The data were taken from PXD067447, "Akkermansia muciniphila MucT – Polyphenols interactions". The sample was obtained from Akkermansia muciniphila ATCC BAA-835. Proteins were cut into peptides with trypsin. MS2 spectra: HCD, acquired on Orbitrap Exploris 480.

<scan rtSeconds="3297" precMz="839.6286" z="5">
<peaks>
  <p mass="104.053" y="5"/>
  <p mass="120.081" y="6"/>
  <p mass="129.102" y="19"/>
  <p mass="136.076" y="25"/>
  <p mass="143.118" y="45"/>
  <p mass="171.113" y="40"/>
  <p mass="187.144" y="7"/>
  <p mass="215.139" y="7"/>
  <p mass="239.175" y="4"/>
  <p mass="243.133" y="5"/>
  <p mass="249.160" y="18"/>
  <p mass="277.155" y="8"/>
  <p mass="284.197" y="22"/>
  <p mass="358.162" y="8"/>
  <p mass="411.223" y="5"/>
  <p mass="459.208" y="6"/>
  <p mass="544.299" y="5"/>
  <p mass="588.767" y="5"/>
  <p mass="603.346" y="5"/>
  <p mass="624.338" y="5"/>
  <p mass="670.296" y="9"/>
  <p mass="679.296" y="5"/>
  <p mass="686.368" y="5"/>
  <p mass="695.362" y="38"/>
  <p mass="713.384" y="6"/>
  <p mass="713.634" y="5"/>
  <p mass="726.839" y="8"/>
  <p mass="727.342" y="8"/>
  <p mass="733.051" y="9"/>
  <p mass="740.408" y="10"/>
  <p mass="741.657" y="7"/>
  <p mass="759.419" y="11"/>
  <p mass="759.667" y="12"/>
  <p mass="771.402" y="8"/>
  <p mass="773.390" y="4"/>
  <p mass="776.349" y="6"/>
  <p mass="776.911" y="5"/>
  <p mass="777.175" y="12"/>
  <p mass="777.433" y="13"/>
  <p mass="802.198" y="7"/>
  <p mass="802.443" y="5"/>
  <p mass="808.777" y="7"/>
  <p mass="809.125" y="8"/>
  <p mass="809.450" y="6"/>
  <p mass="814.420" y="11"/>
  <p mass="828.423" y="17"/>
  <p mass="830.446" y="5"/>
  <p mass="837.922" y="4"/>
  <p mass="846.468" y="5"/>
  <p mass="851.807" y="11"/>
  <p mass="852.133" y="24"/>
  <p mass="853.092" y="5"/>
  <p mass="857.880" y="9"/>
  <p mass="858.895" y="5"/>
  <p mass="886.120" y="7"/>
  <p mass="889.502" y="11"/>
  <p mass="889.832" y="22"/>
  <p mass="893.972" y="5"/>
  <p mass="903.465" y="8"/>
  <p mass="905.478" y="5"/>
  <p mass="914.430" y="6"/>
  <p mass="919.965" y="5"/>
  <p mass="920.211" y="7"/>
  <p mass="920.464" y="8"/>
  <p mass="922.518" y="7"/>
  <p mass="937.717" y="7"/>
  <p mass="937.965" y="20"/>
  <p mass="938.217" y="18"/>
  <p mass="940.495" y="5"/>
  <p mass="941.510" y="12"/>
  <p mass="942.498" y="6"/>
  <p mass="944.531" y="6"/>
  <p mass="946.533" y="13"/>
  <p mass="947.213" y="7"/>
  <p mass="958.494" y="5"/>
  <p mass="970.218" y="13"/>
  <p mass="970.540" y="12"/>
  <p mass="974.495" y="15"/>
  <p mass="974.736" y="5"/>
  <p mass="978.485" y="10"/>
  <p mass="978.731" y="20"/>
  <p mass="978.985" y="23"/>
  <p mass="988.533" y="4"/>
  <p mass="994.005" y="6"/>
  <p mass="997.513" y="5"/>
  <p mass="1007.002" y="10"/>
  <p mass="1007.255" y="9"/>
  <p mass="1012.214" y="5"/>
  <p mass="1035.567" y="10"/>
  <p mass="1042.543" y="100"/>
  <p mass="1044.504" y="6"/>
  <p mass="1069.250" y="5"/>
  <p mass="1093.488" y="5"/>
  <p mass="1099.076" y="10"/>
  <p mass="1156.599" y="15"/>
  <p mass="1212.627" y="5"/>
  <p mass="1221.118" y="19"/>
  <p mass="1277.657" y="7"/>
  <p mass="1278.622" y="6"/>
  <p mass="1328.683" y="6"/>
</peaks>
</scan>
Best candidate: AVIYADNDRLGSTYTIEDIPAELKEEAELAYHELVSR 90%
Chemical formula: C185H289N47O64; Mass error: +6.2 ppm; Intensity explained: 46%; Bonds covered: 17 of 36; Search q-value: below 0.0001; From protein: Elongation factor G (fusA, B2UMU2); Taxon: Akkermansia muciniphila; Measured neutral mass: 4193.107 Da
Peak assignments:
603.346 y5+
740.408 y6+
903.465 y7+
974.495 y8+
544.299 y9++
773.390 y13++
893.972 y15++
958.494 y16++
994.005 y17++
1042.543 y18++
695.362 y18+++
1099.076 y19++
733.051 y19+++
1156.599 y20++
771.402 y20+++
1221.118 y21++
814.420 y21+++
1277.657 y22++
171.113 b2+
284.197 b3+
1278.622 b34+++
828.423 y14-H2O++
143.118 a2+
187.144 internal-TI-CO
215.139 internal-TI
243.133 internal-IE
249.160 internal-IY-CO
277.155 internal-IY
358.162 internal-IED
411.223 internal-IPAE
459.208 internal-TIED
136.076 Y immonium